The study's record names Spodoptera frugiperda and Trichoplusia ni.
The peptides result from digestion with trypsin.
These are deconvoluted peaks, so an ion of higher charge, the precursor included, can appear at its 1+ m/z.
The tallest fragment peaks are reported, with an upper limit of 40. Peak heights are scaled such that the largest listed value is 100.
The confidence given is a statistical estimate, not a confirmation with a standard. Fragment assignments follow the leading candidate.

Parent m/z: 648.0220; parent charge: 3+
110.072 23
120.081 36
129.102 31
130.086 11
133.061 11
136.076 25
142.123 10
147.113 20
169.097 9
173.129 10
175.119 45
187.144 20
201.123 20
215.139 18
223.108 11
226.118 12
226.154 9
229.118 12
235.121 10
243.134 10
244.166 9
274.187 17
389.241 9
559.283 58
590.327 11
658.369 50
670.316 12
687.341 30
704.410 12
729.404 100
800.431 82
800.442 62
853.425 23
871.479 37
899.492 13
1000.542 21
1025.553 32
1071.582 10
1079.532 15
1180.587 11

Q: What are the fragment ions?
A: 175.119 (y1 +R), 559.283 (y5), 687.341 (y6 +Q), 800.431 (y7 +L), 899.492 (y8 +V), 1000.542 (y9 +T), 1071.582 (y10 +A), 235.121 (b2 +HP), 658.369 (b7), 729.404 (b8 +A), 800.442 (b9 +A), 871.479 (b10 +A), 223.108 (y4-NH3++), 670.316 (y6-NH3), 1025.553 (b12-H2O), 169.097 (PA internal), 173.129 (TV-CO internal), 201.123 (TV internal), 226.118 (QP internal), 110.072 (H immonium)

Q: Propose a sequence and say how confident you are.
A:
  HPAPALAAAAATVLQPATDR - 99%

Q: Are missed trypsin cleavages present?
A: No.

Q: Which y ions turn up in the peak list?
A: y1, y5, y6, y7, y8, y9 and y10.